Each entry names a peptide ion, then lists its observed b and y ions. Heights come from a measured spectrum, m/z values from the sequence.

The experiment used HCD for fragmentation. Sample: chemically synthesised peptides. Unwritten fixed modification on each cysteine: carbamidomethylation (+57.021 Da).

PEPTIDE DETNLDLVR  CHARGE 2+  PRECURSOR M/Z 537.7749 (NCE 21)
175.119|0.190 [y1]
245.077|0.780 [b2]
274.187|0.130 [y2]
346.124|0.220 [b3]
387.271|0.150 [y3]
415.740|0.390 [y7++]
460.167|0.090 [b4]
480.261|0.020 [y8++]
502.298|0.620 [y4]
573.251|0.190 [b5]
615.382|0.360 [y5]
688.278|0.040 [b6]
729.425|0.510 [y6]
801.362|0.040 [b7]
830.473|1.000 [y7]
900.431|0.050 [b8]

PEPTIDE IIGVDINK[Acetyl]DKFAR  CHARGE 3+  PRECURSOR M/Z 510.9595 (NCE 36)
175.119|0.180 [y1]
227.175|0.190 [b2]
246.156|0.140 [y2]
284.197|0.070 [b3]
393.224|0.260 [y3]
403.730|0.080 [y6++]
460.751|0.340 [y7++]
517.293|0.400 [y8++]
521.319|0.460 [y4]
574.807|0.570 [y9++]
624.341|0.130 [y10++]
636.346|0.430 [y5]
652.852|0.700 [y11++]
709.394|0.110 [y12++]
806.452|0.410 [y6]
920.495|1.000 [y7]
1033.579|0.250 [y8]
1148.606|0.470 [y9]
1304.696|0.030 [y11]

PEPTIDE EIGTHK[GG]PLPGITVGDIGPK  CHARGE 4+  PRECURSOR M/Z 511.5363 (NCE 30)
147.113|0.040 [y1]
243.134|0.050 [b2]
244.166|0.080 [y2]
301.187|0.140 [y3]
343.198|0.060 [y7++]
382.208|0.010 [b10+++]
393.721|0.040 [y8++]
414.271|0.240 [y4]
478.774|0.010 [y10++]
527.301|0.020 [y11++]
529.298|0.060 [y5]
538.262|0.040 [b5]
544.298|0.010 [b9++]
572.809|0.090 [b10++]
586.320|1.000 [y6]
629.351|0.080 [b11++]
679.875|0.060 [b12++]
685.388|0.420 [y7]
780.400|0.020 [b6]
786.436|0.260 [y8]
990.537|0.060 [b8]

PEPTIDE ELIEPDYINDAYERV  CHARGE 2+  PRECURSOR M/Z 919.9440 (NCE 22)
243.134|0.500 [b2]
274.187|0.040 [y2]
356.218|0.250 [b3]
403.230|0.060 [y3]
485.261|0.460 [b4]
566.293|0.070 [y4]
582.313|0.010 [b5]
637.330|0.060 [y5]
677.817|0.690 [y11++]
697.340|0.020 [b6]
742.339|0.260 [y12++]
752.357|0.050 [y6]
798.881|0.170 [y13++]
855.423|0.010 [y14++]
860.404|0.050 [b7]
861.404|0.040 [b14++]
866.400|0.180 [y7]
973.488|0.040 [b8]
979.484|0.100 [y8]
1087.531|0.010 [b9]
1142.548|0.080 [y9]
1257.575|0.030 [y10]
1354.627|1.000 [y11]
1483.670|0.180 [y12]
1565.701|0.010 [b13]
1596.754|0.020 [y13]

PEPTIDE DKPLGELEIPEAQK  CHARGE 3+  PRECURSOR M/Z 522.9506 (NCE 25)
147.113|0.010 [y1]
244.129|0.040 [b2]
286.656|0.370 [y5++]
320.669|0.020 [b6++]
343.198|0.090 [y6++]
346.208|0.030 [y3]
377.211|0.030 [b7++]
441.732|0.160 [b8++]
454.266|0.010 [b4]
464.261|0.020 [y8++]
475.251|0.030 [y4]
498.274|0.050 [b9++]
511.287|0.010 [b5]
572.304|1.000 [y5]
640.330|0.190 [b6]
662.361|0.030 [y12++]
685.388|0.160 [y6]
753.414|0.100 [b7]
814.430|0.110 [y7]
882.457|0.450 [b8]
927.515|0.010 [y8]
995.541|0.080 [b9]

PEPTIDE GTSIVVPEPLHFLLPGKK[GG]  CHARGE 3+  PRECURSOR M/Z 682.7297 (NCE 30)
131.081|0.020 [y1++]
159.076|0.030 [b2]
246.108|0.030 [b3]
261.156|0.090 [y1]
359.193|0.070 [b4]
389.251|0.020 [y2]
446.272|0.020 [y3]
458.261|0.080 [b5]
527.314|0.040 [y8++]
543.325|0.380 [y4]
557.329|0.020 [b6]
632.382|0.250 [y10++]
656.409|0.070 [y5]
696.904|0.020 [y11++]
745.430|1.000 [y12++]
769.493|0.040 [y6]
794.964|0.390 [y13++]
844.498|0.190 [y14++]
901.040|0.020 [y15++]
916.561|0.050 [y7]
944.556|0.020 [y16++]
1053.620|0.040 [y8]
1263.757|0.040 [y10]
1489.853|0.030 [y12]

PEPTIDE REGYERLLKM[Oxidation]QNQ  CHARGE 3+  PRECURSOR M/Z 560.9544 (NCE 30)
147.076|0.553 [y1]
261.119|0.188 [y2]
286.151|0.012 [b2]
389.178|0.035 [y3]
396.193|0.141 [b6++]
452.735|0.094 [b7++]
506.236|0.047 [b4]
509.277|1.000 [b8++]
523.792|0.035 [y8++]
536.213|0.035 [y4]
573.325|0.388 [b9++]
635.278|0.059 [b5]
646.843|0.153 [b10++]
664.308|0.024 [y5]
710.872|0.294 [b11++]
762.877|0.024 [y12++]
767.893|0.588 [b12++]
777.392|0.082 [y6]

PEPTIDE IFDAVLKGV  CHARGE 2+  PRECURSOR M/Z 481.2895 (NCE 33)
118.086|0.060 [y1]
175.108|0.080 [y2]
261.160|0.390 [b2]
303.203|1.000 [y3]
376.187|0.240 [b3]
416.287|0.540 [y4]
447.224|0.120 [b4]
515.355|0.150 [y5]
546.292|0.120 [b5]
586.392|0.240 [y6]
701.419|0.450 [y7]
848.488|0.290 [y8]

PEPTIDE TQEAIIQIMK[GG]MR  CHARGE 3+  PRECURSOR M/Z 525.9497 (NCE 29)
175.119|0.260 [y1]
230.114|0.280 [b2]
306.159|0.130 [y2]
359.156|0.070 [b3]
396.715|0.030 [y5++]
430.193|0.300 [b4]
517.286|0.080 [y7++]
543.277|0.500 [b5]
548.297|0.440 [y3]
656.361|0.150 [b6]
679.338|1.000 [y4]
784.420|0.110 [b7]
792.422|0.800 [y5]
920.480|0.360 [y6]
1033.565|0.120 [y7]

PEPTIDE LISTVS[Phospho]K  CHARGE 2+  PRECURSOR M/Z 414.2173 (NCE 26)
147.113|0.140 [y1]
227.175|0.630 [b2]
314.111|0.040 [y2]
314.207|0.040 [b3]
514.227|0.040 [y4]
601.259|1.000 [y5]
714.343|0.130 [y6]

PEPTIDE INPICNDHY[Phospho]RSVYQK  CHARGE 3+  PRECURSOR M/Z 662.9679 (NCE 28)
147.113|0.020 [y1]
228.134|0.310 [b2]
275.171|0.020 [y2]
325.187|0.020 [b3]
438.235|0.030 [y3]
580.766|0.040 [y8++]
638.280|0.010 [y9++]
695.301|0.030 [y10++]
775.316|0.120 [y11++]
880.385|1.000 [y13++]
937.406|0.060 [y14++]
1160.525|0.010 [y8]

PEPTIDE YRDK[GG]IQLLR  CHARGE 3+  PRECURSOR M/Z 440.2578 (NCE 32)
175.119|0.330 [y1]
265.176|0.010 [y4++]
288.203|0.280 [y2]
320.172|0.060 [b2]
321.719|0.010 [y5++]
339.172|0.080 [b4++]
395.714|0.050 [b5++]
401.287|0.710 [y3]
435.199|0.250 [b3]
459.743|0.010 [b6++]
529.346|1.000 [y4]
578.352|0.060 [y8++]
642.430|0.130 [y5]
677.337|0.230 [b4]
790.421|0.050 [b5]
918.479|0.020 [b6]

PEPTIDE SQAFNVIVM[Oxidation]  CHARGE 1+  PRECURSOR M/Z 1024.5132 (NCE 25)
166.053|0.060 [y1]
216.098|0.050 [b2]
265.122|0.150 [y2]
287.135|0.100 [b3]
378.206|0.130 [y3]
434.203|0.060 [b4]
477.274|0.110 [y4]
548.246|0.160 [b5]
591.317|0.100 [y5]
647.315|1.000 [b6]
738.385|0.060 [y6]
760.399|0.570 [b7]
809.423|0.040 [y7]
859.467|0.320 [b8]